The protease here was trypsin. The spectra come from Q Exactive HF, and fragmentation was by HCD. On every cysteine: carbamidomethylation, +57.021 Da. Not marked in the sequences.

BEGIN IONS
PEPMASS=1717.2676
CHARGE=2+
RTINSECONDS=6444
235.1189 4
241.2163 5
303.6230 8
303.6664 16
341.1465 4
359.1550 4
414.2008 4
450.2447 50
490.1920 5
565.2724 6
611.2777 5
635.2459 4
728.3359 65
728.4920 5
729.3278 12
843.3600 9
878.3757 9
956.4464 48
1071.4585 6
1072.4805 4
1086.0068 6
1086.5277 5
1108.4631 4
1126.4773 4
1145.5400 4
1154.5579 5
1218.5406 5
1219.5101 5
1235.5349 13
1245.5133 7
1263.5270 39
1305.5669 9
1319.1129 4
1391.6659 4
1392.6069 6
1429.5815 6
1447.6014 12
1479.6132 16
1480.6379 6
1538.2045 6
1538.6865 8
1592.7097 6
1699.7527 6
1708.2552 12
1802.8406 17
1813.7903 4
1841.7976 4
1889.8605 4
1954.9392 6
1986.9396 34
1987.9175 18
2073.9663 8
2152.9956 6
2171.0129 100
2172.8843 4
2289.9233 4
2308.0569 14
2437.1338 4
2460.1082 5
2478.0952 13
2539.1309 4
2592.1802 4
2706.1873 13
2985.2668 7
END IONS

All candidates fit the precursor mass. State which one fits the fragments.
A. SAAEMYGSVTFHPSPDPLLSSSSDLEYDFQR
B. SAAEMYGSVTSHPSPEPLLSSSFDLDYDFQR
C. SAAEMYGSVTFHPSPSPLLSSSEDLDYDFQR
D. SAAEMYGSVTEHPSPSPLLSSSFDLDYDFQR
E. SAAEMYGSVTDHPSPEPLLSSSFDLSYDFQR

It's D: SAAEMYGSVTEHPSPSPLLSSSFDLDYDFQR. Matched ions (b and y): 11 for A, 20 for B, 15 for C, 30 for D and 9 for E.

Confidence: 90%
Fragment assignments: 235.1189 -> int. HP; 341.1465 -> b4-H2O+; 359.1550 -> b4+; 450.2447 -> y3+; 490.1920 -> b5+; 565.2724 -> y4+; 635.2459 -> b6-H2O+; 728.3359 -> y5+; 843.3600 -> y6+; 878.3757 -> b9-H2O+; 956.4464 -> y7+; 1071.4585 -> y8+; 1086.0068 -> y19++; 1108.4631 -> b11-H2O+; 1126.4773 -> b11+; 1145.5400 -> y20-H2O++; 1154.5579 -> y20++; 1218.5406 -> y9+; 1235.5349 -> a12+; 1245.5133 -> b12-H2O+; 1263.5270 -> b12+; 1305.5669 -> y10+; 1319.1129 -> y23++; 1392.6069 -> y11+; 1429.5815 -> b14-H2O+; 1447.6014 -> b14+; 1479.6132 -> y12+; 1538.2045 -> y27++; 1592.7097 -> y13+; 1708.2552 -> prec-H2O++; 1802.8406 -> y15+; 1889.8605 -> y16+; 1954.9392 -> b19+; 1986.9396 -> y17+; 2073.9663 -> y18+; 2152.9956 -> y19-H2O+; 2171.0129 -> y19+; 2308.0569 -> y20+; 2437.1338 -> y21+; 2460.1082 -> b24-H2O+; 2478.0952 -> b24+; 2706.1873 -> b26+